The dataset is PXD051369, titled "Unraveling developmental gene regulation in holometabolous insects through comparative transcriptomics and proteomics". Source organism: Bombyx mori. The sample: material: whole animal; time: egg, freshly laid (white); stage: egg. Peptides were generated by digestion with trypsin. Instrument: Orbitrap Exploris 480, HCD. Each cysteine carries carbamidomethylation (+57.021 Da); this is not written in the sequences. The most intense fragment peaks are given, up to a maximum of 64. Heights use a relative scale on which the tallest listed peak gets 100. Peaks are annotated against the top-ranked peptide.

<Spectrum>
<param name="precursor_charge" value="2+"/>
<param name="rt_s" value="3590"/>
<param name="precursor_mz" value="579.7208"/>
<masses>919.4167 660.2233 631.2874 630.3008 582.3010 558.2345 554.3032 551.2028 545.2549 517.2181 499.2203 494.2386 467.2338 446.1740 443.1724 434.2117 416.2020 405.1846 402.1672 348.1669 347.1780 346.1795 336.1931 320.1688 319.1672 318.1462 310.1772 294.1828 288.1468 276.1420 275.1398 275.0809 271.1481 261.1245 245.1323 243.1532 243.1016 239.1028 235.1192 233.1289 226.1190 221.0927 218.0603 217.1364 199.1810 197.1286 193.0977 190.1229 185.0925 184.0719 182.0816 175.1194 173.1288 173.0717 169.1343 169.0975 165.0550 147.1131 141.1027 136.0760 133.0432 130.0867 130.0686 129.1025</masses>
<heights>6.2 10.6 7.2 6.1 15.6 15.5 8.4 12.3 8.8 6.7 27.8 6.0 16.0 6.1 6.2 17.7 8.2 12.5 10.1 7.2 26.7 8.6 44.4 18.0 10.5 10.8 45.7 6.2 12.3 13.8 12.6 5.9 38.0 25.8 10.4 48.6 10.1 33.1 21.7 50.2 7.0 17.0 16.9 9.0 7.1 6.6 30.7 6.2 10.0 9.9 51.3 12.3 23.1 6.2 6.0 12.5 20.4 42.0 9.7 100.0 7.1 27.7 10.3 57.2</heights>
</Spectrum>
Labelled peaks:
y1	182.08
y2	239.10
y3	402.17
y4	499.22
b2	218.06
b3	275.08
b7	660.22
y2-18	221.09
int GPA	226.12
int PYG	318.15
immonium C(cam)	133.04
immonium Y	136.08
Candidate peptides:
1) GCGCGPAPYGY 99%
Theoretical neutral mass: 1157.4270 Da
Mass error: +0.0 ppm
Bonds covered: 6 of 10